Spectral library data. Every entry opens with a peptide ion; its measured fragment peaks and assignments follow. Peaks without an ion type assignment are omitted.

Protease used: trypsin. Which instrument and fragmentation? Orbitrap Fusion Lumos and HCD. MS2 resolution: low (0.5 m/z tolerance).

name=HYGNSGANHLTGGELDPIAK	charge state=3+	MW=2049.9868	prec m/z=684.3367
- 218.19 28.52 "y2+"
- 273.19 35.77 "a2+"
- 301.18 36.69 "b2+"
- 428.29 83.06 "y4+"
- 429.30 24.30 "y4+ isotope"
- 455.91 45.92 "y13+++"
- 469.69 42.46 "b9++"
- 526.45 27.47 "b10++"
- 567.90 15.12 "b11-H2O++"
- 574.38 11.24 "b17+++"
- 576.92 21.69 "b11++"
- 605.50 33.74 "b12++"
- 687.36 13.95 "b7+"
- 698.51 36.77 "b14++"
- 755.25 15.15 "b15++"
- 801.42 72.27 "b8+"
- 802.41 27.05 "b8+ isotope"
- 803.62 32.42 "b16-H2O++"
- 812.62 100.00 "b16++"
- 861.13 12.22 "b17++"
- 876.23 28.25 "y18++"
- 899.54 25.02 "y9+"
- 900.47 11.91 "y9+ isotope"
- 938.42 11.22 "b9+"
- 957.77 18.43 "y19++"
- 1000.60 59.08 "y10+"
- 1001.55 32.89 "y10+ isotope"
- 1051.57 15.44 "b10+"
- 1113.75 14.90 "y11+"
END
Conf.: 0.99

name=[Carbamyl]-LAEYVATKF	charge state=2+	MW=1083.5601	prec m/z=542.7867
- 157.10 68.14 "b1+"
- 166.05 30.93 "y1+"
- 228.10 81.05 "b2+"
- 283.18 25.96 "y5++"
- 294.20 56.43 "y2+"
- 357.20 86.78 "b3+"
- 395.19 52.74 "y3+"
- 429.16 34.85 "y7++"
- 449.29 23.53 "y4-NH3+"
- 465.13 22.95 "y8++"
- 466.29 80.19 "y4+"
- 520.34 60.69 "b4+"
- 533.78 38.75 "p-H2O++"
- 565.42 31.31 "y5+"
- 619.40 26.95 "b5+"
- 728.42 76.85 "y6+"
- 857.41 74.37 "y7+"
- 928.55 100.00 "y8+"
- 929.50 68.69 "y8+ isotope"
END
Conf.: 0.90

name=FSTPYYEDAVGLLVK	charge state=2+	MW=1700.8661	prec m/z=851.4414
- 217.12 30.98 "b2-H2O+"
- 229.12 16.42 "y2-NH3+"
- 318.14 25.85 "b3-H2O+"
- 359.21 26.17 "y3+"
- 529.39 31.91 "y5+"
- 628.50 17.12 "y6+"
- 682.41 18.30 "y7-NH3+"
- 683.78 62.74 "y12++"
- 699.46 24.67 "y7+"
- 725.52 45.65 "y13-H2O++"
- 814.55 29.40 "y8+"
- 943.57 56.86 "y9+"
- 944.55 19.50 "y9+ isotope"
- 1106.66 100.00 "y10+"
- 1107.63 47.11 "y10+ isotope"
- 1269.74 52.19 "y11+"
- 1270.72 24.00 "y11+ isotope"
- 1366.80 70.48 "y12+"
- 1367.78 43.48 "y12+ isotope"
END
Conf.: 0.99

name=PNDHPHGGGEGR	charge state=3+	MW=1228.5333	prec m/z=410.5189
- 232.21 17.59 "y2+"
- 327.23 21.01 "b3+"
- 335.44 58.06 "y7++"
- 369.23 14.12 "b7-H2O++"
- 374.87 15.71 "y8-H2O++"
- 383.85 37.57 "y8++"
- 436.25 14.36 "a4+"
- 443.41 21.84 "y9-H2O++"
- 452.41 18.20 "y9++"
- 464.21 13.18 "b4+"
- 475.30 11.74 "y5+"
- 509.95 11.98 "y10++"
- 532.33 89.60 "y6+"
- 533.25 24.06 "y6+ isotope"
- 566.93 48.27 "y11++"
- 669.34 31.35 "y7+"
- 670.33 12.63 "y7+ isotope"
- 766.41 100.00 "y8+"
- 767.41 35.64 "y8+ isotope"
END
Conf.: 0.99

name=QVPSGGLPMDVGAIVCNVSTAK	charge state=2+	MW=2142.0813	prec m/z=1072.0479
- 200.18 15.19 "a2+ or y2-H2O+"
- 228.16 6.85 "b2+"
- 384.25 26.88 "a4+"
- 394.27 6.84 "b4-H2O+"
- 406.29 10.06 "y4+"
- 412.26 30.81 "b4+"
- 413.25 4.75 "b4+ isotope"
- 509.30 13.40 "b6-NH3+"
- 639.40 9.20 "b7+"
- 722.45 12.00 "y7+"
- 753.10 15.95 "y15++"
- 821.52 16.15 "y8+"
- 822.52 4.94 "y8+ isotope"
- 934.58 10.36 "y9+"
- 958.85 52.00 "y20++"
- 1005.64 5.76 "y10+"
- 1062.72 41.94 "y11+"
- 1063.70 20.94 "y11+ isotope"
- 1161.69 19.04 "y12+"
- 1162.70 6.20 "y12+ isotope"
- 1276.72 13.45 "y13+"
- 1277.73 5.91 "y13+ isotope"
- 1407.81 5.94 "y14+"
- 1487.80 5.41 "y15-NH3+"
- 1504.83 100.00 "y15+"
- 1505.77 62.89 "y15+ isotope"
- 1916.09 19.12 "y20+"
- 1917.06 15.31 "y20+ isotope"
END
Conf.: 0.99